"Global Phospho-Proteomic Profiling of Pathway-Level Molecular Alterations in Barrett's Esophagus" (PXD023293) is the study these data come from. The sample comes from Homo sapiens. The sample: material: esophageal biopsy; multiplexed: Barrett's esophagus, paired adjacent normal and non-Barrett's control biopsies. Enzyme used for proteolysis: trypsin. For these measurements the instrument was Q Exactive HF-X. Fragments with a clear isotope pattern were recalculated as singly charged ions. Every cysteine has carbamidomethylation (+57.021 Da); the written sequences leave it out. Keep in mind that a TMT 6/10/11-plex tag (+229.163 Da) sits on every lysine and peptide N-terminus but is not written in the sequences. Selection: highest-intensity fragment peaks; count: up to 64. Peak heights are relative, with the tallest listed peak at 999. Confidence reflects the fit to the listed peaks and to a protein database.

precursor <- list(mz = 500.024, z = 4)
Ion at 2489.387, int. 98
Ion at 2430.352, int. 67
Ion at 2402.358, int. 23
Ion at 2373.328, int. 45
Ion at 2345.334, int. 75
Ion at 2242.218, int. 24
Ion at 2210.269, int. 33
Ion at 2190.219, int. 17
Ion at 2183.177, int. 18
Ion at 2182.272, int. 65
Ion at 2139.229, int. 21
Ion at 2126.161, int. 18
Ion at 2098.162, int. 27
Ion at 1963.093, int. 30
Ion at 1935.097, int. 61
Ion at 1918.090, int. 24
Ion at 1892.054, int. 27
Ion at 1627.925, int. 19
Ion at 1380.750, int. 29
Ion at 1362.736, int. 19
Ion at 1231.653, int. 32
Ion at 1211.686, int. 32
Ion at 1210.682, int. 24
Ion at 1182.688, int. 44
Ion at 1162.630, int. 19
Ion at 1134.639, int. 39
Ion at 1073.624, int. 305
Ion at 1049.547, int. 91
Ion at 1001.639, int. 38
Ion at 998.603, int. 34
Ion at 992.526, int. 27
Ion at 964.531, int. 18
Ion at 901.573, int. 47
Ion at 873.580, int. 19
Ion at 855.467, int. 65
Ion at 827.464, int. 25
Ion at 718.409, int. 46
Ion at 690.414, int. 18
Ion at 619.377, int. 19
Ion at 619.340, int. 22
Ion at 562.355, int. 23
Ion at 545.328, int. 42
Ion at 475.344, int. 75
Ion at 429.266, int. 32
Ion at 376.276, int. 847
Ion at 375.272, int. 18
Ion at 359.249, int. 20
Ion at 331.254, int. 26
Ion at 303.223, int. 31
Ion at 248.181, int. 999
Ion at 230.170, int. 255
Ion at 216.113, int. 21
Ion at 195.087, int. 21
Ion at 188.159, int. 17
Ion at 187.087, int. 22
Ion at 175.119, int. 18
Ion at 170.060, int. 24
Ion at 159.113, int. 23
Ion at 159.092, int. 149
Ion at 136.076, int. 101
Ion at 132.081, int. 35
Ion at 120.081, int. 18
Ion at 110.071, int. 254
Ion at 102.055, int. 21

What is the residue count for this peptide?
Its length is 14 residues.

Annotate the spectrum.
376.276 y1+ | 230.170 intact tag | 110.071 H immonium | 159.092 W immonium | 1049.547 b8+ | 855.467 b6+ | 718.409 b5+ | 545.328 y2-NH3+ | 1134.639 a9+ | 1231.653 b10-H2O+ | 992.526 b7+ | 562.355 y2+ | 619.340 b4+ | 102.055 E immonium | 359.249 y1-NH3+ | 619.377 y3+ | 1162.630 b9+ | 964.531 a7+ | 120.081 F immonium | 690.414 a5+

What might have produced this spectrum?
#1 FGQGVHHGLSEGWK 99%

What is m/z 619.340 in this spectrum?
The identity of the m/z 619.340 peak is b4+: the first 4 residues (FGQG), charge 1+.

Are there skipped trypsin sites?
Zero missed sites.